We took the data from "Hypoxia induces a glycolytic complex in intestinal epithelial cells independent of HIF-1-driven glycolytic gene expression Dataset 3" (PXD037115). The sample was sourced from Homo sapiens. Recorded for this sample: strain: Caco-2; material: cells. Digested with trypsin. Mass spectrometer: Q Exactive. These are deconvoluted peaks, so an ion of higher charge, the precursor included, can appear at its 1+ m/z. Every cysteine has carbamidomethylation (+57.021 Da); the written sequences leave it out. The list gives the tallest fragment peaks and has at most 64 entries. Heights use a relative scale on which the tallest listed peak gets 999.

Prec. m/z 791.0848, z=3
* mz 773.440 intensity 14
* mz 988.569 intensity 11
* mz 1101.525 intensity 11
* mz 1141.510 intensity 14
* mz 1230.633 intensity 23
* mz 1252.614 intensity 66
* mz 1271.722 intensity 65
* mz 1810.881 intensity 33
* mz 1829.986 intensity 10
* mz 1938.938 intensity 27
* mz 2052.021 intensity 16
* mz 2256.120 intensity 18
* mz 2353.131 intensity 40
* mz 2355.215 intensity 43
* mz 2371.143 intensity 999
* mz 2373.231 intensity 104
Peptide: NGFIQS(-18.01)LKDDPSVSKEILAEAK (very low); else NGFIQSLKD(-18.01)DPSVSKEILAEAK (very low); else NGFIQSLKDD(-18.01)PSVSKEILAEAK (very low)
These differ only in where the modification sits.
Observed mass: 2370.233 Da
Peak labels (first sequence): y(7) (773.440); y(9) (988.569); y(12) (1271.722)